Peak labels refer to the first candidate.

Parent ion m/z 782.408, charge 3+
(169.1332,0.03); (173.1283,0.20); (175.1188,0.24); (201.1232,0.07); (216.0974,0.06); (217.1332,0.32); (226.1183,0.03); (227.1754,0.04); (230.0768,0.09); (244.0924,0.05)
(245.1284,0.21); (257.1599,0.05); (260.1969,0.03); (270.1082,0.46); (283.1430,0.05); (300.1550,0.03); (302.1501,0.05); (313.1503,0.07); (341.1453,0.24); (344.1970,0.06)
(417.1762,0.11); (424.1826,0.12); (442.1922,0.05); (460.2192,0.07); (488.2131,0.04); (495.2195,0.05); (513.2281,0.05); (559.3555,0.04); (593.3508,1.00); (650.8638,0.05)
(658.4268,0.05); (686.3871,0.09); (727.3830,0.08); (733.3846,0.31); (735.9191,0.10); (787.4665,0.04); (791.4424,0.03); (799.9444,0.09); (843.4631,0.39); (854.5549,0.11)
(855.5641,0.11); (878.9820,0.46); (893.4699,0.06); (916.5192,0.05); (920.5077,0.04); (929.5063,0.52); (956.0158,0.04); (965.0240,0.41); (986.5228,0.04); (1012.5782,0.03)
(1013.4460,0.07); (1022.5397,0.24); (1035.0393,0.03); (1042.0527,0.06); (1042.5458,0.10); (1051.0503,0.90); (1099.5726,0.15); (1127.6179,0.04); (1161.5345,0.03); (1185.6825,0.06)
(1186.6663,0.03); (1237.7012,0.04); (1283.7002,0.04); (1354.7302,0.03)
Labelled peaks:
* 175.1188 = y1
* 559.3555 = y5
* 658.4268 = y6
* 787.4665 = y7
* 916.5192 = y8
* 593.3508 = y10^2
* 650.8638 = y11^2
* 686.3871 = y12^2
* 735.9191 = y13^2
* 799.9444 = y14^2
* 843.4631 = y15^2
* 878.9820 = y16^2
* 929.5063 = y17^2
* 965.0240 = y18^2
* 1022.5397 = y19^2
* 1051.0503 = y20^2
* 1099.5726 = y21^2
* 733.3846 = y21^3
* 245.1284 = b2
* 302.1501 = b3
* 417.1762 = b4
* 488.2131 = b5
* 257.1599 = y2-NH3
* 1283.7002 = y11-NH3
* 1354.7302 = y12-NH3
* 920.5077 = y17-H2O^2
* 956.0158 = y18-H2O^2
* 1042.0527 = y20-H2O^2
* 217.1332 = a2
* 460.2192 = a5
* 173.1283 = int(VT-CO)
* 201.1232 = int(VT)
* 216.0974 = int(SQ)
* 244.0924 = int(GDA)
* 270.1082 = int(PGD)
* 300.1550 = int(ADL)
* 341.1453 = int(PGDA)
* 442.1922 = int(PGDAT)
* 513.2281 = int(PGDATA)
* 1042.5458 = y20-H2O^2 M+1
Potential peptides: {"FPGDATASQVADLREEVTAIVR": "firm, 99%"}
Calculated monoisotopic mass: 2344.2023 Da
Share of listed intensity explained: 85%
Bond coverage: 17 of 21
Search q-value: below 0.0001
From protein: Uncharacterized protein (PHATRDRAFT_4014, B7GB46)
Location: 8-29
Protein's organism: Phaeodactylum tricornutum

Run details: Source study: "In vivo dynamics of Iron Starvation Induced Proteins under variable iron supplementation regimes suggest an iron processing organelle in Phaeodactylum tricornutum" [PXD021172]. The biological source of the sample is Phaeodactylum tricornutum. enzyme=trypsin. Instrument | Q Exactive Plus.